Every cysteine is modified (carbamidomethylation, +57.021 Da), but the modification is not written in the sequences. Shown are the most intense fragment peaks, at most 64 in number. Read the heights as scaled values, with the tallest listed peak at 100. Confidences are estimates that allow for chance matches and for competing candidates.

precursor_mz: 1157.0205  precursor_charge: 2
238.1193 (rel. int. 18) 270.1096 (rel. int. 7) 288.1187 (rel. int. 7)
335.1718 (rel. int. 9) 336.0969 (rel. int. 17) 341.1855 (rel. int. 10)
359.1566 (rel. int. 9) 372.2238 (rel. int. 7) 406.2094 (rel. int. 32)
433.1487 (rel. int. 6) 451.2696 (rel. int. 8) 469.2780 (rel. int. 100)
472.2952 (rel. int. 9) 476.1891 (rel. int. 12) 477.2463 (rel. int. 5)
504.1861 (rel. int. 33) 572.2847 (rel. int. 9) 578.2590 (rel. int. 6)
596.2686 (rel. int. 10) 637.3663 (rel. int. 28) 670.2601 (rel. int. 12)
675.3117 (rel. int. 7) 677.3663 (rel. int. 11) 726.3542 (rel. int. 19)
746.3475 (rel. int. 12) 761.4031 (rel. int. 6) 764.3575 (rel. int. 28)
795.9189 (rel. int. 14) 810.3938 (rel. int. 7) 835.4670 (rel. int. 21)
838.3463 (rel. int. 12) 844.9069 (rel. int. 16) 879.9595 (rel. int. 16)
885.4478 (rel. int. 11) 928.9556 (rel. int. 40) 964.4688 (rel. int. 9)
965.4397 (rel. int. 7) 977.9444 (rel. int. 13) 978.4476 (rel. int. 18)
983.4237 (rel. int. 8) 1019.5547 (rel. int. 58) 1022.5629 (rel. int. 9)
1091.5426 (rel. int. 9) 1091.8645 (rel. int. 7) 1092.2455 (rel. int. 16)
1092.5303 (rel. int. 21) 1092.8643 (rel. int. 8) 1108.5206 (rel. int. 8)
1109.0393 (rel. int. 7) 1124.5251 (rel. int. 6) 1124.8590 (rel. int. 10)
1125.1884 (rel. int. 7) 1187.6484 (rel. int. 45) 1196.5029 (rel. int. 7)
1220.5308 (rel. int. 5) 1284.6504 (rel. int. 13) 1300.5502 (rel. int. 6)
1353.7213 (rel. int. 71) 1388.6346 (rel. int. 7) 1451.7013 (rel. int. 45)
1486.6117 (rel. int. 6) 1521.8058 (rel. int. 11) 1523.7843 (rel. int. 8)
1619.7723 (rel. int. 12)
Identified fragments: y3 at 372.2238, y4 at 469.2780, y6 at 637.3663, y8 at 835.4670, y10 at 1019.5547, y12 at 1187.6484, y14 at 1451.7013, y14++ at 726.3542, y16 at 1619.7723, y16++ at 810.3938, y19++ at 977.9444, b3 at 288.1187, b4 at 359.1566, y4-H2O at 451.2696, y14-H3PO4 at 1353.7213, y14-H3PO4++ at 677.3663, y16-H3PO4 at 1521.8058, y16-H3PO4++ at 761.4031, y17-H3PO4++ at 844.9069, y19-H3PO4++ at 928.9556, y20-H3PO4++ at 964.4688, b3-H2O at 270.1096, b7-H3PO4 at 596.2686, b9-H3PO4 at 764.3575, b13-H3PO4 at 1196.5029, int PAS(+79.97) at 336.0969, int PAS(+79.97)P at 433.1487, int PAS(+79.97)PA at 504.1861, y19++ 13C at 978.4476
Candidate: ESAAPAS(+79.97)PAPS(+79.97)PAPSPTPAPPQK - 0.99
Modified residues: phosphorylation on S7 and phosphorylation on S11
Explained intensity: 65%
Cleavages seen: 10 of 22
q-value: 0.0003
Measured neutral mass: 2312.026 Da

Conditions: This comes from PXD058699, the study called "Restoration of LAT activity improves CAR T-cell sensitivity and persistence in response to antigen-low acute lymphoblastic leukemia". The material is from Homo sapiens. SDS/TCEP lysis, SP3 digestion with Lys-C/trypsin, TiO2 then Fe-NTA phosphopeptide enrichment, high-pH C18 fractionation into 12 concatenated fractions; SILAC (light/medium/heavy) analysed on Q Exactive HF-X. Sample details: strain: Jurkat (CD22BBz CAR clone) co-incubated with NALM6; material: cells; time: 15 min co-incubation; extract: phosphopeptides (TiO2 and Fe-NTA enrichment); fraction: high pH fraction 11. The enzyme used for digestion was trypsin. Fragmentation was carried out by HCD, with Q Exactive HF-X as the instrument.